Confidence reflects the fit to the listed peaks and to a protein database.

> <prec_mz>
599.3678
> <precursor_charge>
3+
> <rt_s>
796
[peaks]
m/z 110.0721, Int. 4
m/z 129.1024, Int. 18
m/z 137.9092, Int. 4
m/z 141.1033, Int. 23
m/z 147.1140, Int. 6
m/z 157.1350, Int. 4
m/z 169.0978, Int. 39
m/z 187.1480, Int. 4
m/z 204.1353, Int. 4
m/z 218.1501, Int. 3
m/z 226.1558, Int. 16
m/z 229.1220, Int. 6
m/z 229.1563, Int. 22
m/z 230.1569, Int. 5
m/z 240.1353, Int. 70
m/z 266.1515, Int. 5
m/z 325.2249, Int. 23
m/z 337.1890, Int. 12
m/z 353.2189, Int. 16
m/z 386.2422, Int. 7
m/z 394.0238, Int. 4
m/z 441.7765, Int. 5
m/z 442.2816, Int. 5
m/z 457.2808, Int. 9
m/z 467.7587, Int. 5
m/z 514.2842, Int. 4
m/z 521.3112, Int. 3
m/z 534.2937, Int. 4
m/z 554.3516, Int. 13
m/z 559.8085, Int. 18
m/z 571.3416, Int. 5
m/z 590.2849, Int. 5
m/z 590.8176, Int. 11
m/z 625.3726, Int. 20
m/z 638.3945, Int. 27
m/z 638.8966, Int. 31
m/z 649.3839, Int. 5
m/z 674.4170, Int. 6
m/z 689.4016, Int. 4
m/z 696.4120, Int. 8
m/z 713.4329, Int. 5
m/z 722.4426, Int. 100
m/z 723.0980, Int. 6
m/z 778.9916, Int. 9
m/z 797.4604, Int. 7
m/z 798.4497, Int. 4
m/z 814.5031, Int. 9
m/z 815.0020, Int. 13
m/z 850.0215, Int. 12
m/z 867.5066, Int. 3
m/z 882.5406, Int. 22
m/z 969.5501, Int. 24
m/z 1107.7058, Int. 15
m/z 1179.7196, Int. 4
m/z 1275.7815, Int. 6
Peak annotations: 147.1140 (y1); 218.1501 (y2); 457.2808 (y5); 882.5406 (y9); 441.7765 (y9(2+)); 1107.7058 (y11); 554.3516 (y11(2+)); 1275.7815 (y13); 638.3945 (y13(2+)); 722.4426 (y15(2+)); 778.9916 (y16(2+)); 814.5031 (y17(2+)); 850.0215 (y18(2+)); 169.0978 (b2); 240.1353 (b3); 353.2189 (b4); 521.3112 (b6); 689.4016 (b8); 129.1024 (y1-18); 713.4329 (y15-18(2+)); 141.1033 (a2); 325.2249 (a4); 226.1558 (internal PK); 266.1515 (internal PAP); 337.1890 (internal PAPA); 442.2816 (y9(2+) 13C); 638.8966 (y13(2+) 13C); 815.0020 (y17(2+) 13C)
Sequences that fit:
#1 PAAIPAPAPKPVTKPAAAK: 0.99
Elemental formula: C84H142N22O21; Bonds covered: 10 of 18; Measured neutral mass: 1795.082 Da

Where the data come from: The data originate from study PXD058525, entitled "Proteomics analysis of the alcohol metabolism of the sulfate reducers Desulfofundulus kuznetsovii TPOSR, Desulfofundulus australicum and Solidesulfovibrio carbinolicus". Sample conditions: material: cells; genotype: wild type; treatment: electron donor: methanol; dose: 20 mM; medium: sulfate basal medium with cobalt and vitamin B12; time: mid-exponential phase. Proteolytic enzyme: trypsin. Fragmentation: HCD; instrument: Orbitrap Exploris 480.